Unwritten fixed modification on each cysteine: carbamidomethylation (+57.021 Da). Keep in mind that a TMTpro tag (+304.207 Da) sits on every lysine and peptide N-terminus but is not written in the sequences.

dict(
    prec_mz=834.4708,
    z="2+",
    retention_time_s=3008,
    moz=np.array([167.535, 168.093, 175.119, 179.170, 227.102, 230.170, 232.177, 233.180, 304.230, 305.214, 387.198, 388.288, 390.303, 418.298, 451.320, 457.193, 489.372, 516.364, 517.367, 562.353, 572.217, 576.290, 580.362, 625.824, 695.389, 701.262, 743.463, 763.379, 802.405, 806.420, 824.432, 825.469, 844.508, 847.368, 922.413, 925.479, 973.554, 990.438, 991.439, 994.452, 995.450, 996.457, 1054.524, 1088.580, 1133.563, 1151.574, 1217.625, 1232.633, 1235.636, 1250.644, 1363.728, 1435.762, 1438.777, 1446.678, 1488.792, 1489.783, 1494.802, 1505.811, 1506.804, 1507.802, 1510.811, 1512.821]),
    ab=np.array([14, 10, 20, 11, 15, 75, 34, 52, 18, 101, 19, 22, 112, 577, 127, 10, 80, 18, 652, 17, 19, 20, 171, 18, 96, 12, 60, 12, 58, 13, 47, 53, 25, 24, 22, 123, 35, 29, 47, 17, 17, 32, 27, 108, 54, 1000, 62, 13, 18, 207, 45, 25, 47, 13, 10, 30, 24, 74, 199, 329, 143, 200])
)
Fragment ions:
* 451.320 = y1 +K
* 580.362 = y2 +E
* 695.389 = y3 +D
* 824.432 = y4 +E
* 925.479 = y5 +T
* 1054.524 = y6 +E
* 1151.574 = y7 +P
* 576.290 = y7^2+
* 1250.644 = y8 +V
* 625.824 = y8^2+
* 418.298 = b1 +L
* 517.367 = b2 +V
* 743.463 = b4 +PE
* 844.508 = b5 +T
* 973.554 = b6 +E
* 1088.580 = b7 +D
* 1217.625 = b8 +E
* 562.353 = y2-H2O
* 806.420 = y4-H2O
* 1133.563 = y7-H2O
* 1232.633 = y8-H2O
* 390.303 = a1
* 489.372 = a2
* 825.469 = parent-H2O^2+
* 227.102 = int PE
* 457.193 = int PETE
* 572.217 = int PETED
* 701.262 = int PETEDE
* 305.214 = intact tag
Best candidate: LVPETEDEK
Est. probability: 99%
Monoisotopic mass: 1666.9275 Da
Intensity explained: 69%
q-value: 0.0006
Termini: one end was not made by the enzyme
Stretches of unproven order: none

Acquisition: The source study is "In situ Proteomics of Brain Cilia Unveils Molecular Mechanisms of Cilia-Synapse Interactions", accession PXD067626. The sample is from Mus musculus. Recorded for this sample: extract: streptavidin-enriched biotinylated proteins; fraction: fraction 2. Protease for the digest: trypsin. Fragmentation: HCD.